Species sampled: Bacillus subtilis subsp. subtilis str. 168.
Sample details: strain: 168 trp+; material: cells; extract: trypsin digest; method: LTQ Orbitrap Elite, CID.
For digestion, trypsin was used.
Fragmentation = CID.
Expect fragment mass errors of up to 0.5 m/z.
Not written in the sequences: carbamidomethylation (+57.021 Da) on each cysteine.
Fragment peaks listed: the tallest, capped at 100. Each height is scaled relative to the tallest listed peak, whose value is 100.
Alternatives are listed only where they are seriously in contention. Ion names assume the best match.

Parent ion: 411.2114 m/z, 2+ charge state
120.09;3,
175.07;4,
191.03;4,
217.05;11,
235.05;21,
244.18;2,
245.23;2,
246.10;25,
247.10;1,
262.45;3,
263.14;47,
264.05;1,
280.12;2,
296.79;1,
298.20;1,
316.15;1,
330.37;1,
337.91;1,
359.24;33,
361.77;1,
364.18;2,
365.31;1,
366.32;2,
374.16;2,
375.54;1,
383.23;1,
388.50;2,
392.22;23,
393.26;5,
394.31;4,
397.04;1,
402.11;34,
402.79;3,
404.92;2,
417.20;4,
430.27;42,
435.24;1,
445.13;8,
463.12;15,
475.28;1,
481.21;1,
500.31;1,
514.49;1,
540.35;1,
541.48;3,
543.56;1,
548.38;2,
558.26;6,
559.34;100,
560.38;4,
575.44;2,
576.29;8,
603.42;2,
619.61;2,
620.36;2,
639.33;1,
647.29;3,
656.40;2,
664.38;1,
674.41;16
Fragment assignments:
  175.07 y1
  246.10 y2
  359.24 y3
  430.27 y4
  559.34 y5
  674.41 y6
  263.14 b2
  392.22 b3
  463.12 b4
  576.29 b5
  647.29 b6
  656.40 y6-H2O
  445.13 b4-H2O
  558.26 b5-H2O
  235.05 a2
  402.11 precursor-H2O++
  393.26 b3 isotope
  560.38 y5 isotope
Potential peptides: {"FDEAIAR": 0.99}
PTMs: none
Calculated mass: 820.4079 Da
Mass error: +0.4 ppm
Matched intensity: 83%
Bonds covered: 6 of 6
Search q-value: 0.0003
Protein: Phosphoenolpyruvate-protein phosphotransferase (ptsI, P08838)
Protein's organism: Bacillus subtilis
Order taken from the database: none